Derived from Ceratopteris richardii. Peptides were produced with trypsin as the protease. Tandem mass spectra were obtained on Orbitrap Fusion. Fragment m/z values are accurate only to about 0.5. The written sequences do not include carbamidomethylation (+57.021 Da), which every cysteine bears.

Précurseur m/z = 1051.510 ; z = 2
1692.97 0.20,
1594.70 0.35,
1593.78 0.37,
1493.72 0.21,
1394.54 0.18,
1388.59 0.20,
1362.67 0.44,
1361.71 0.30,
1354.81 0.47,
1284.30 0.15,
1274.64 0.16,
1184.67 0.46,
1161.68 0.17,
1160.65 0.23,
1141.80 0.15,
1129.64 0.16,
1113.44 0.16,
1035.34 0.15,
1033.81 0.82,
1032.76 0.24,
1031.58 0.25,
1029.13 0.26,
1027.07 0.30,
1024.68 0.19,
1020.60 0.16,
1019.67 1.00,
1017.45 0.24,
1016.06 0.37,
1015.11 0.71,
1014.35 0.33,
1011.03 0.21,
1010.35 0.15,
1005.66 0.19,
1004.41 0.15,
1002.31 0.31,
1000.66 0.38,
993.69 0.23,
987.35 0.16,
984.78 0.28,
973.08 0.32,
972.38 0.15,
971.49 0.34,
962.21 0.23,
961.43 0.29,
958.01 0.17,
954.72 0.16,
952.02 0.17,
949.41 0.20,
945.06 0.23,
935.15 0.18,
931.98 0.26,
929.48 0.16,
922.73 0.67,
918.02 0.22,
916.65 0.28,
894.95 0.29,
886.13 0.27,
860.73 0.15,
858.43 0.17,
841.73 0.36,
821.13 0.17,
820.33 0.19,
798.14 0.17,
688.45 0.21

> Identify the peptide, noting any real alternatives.
AGAM(+15.99)DNGDGIAVGWLGHAVFK
Certainty: 0.99

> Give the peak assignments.
1014.35 (y9), 1113.44 (y10), 1184.67 (y11), 1354.81 (y13), 952.02 (y18²⁺), 971.49 (b11-H2O)

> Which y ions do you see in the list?
y9, y10, y11, y13 and y18.